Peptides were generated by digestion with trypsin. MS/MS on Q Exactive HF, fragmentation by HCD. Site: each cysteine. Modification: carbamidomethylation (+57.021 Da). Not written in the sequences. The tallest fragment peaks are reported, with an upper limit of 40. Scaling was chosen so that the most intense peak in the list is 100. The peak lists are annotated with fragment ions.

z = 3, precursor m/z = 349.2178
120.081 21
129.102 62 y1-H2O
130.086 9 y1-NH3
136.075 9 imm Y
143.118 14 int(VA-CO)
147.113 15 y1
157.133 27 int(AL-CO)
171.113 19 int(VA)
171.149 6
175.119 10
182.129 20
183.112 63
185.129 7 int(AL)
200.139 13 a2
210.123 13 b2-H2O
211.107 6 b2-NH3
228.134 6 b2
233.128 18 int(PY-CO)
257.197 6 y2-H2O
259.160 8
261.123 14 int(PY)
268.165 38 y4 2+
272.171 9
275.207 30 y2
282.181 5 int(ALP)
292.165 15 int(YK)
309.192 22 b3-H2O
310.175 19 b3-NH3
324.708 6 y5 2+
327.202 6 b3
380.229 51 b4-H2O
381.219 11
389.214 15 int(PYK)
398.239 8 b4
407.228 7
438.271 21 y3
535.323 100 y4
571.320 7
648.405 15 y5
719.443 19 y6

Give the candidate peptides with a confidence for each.
QVVALPYKK
P(correct): 99%

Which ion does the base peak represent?
It is y4 at m/z 535.323: the last 4 residues (PYKK), charge 1+.

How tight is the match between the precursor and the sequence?
With a calculated m/z of 349.2183, the error comes to -1.5 ppm.